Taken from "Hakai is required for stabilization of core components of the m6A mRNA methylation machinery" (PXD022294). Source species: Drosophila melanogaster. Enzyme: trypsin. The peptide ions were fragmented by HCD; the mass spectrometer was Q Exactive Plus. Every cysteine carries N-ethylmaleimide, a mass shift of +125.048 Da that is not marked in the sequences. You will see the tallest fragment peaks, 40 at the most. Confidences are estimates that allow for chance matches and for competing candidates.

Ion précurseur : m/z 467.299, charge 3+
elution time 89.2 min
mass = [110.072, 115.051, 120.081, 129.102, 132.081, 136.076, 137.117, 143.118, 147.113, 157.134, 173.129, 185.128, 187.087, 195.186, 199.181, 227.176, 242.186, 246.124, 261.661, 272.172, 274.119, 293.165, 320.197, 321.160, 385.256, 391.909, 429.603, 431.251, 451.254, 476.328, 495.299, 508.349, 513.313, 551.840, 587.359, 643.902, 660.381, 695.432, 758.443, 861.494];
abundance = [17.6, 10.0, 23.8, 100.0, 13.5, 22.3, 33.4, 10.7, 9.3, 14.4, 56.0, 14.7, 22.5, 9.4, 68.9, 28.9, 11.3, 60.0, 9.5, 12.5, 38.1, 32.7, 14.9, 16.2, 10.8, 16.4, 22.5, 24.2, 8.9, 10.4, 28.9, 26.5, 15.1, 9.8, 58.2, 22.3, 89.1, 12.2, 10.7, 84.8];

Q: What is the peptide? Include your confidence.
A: LLALKPELHLPR
How sure: 0.99

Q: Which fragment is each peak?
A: H immonium = 110.07 | a2 = 199.18 | b2 = 227.18 | y4²⁺ = 261.66 | y2 = 272.17 | y3 = 385.26 | y10³⁺ = 391.91 | y11³⁺ = 429.60 | y7²⁺ = 431.25 | y8²⁺ = 495.30 | y9²⁺ = 551.84 | y10²⁺ = 587.36 | y11²⁺ = 643.90 | y7 = 861.49